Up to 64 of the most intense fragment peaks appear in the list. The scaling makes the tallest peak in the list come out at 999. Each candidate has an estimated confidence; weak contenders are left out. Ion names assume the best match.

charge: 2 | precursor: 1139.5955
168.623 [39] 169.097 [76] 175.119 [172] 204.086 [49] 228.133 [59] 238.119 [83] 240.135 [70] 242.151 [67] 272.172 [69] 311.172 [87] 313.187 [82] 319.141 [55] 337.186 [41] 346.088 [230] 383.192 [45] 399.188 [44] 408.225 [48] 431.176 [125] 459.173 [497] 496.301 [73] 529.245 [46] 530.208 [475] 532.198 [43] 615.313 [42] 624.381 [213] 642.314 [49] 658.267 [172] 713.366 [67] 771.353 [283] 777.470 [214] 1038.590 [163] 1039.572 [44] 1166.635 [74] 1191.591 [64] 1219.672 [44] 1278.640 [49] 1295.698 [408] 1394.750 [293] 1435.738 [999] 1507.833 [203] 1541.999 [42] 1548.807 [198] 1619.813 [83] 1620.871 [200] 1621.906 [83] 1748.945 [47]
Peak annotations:
  169.097 internal PA
  175.119 y1+
  242.151 internal QL
  313.187 internal LAQ
  346.088 b3+
  431.176 a4+
  459.173 b4+
  496.301 y4+
  530.208 b5+
  658.267 b6+
  771.353 b7+
  777.470 y7+
  1038.590 y9+
  1166.635 y10+
  1278.640 y11-NH3+
  1295.698 y11+
  1394.750 y12+
  1507.833 y13+
Rank 1: C[Pyro-carbamidomethyl]MALAQLLVEQNFPAIAIHR, leaning
Measured neutral mass: 2277.176 Da

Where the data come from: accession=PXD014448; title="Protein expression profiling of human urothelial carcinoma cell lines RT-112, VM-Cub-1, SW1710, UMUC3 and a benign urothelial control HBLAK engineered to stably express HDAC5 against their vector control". Biological source: Homo sapiens. The study examines how stable lentiviral overexpression of HDAC5 changes the proteome of four urothelial carcinoma cell lines (RT112, VM-Cub-1, SW1710, UM-UC-3), each compared with its vector-only control. A benign immortalized urothelial cell line (HBLAK) with vector only was included as a non-cancerous reference. Sample details: strain: HBLAK; material: cultured cells; genotype: empty vector control; health: benign urothelial; medium: CnT-Prime epithelial culture medium. Enzyme: trypsin. MS instrument: Q Exactive | fragmentation: HCD.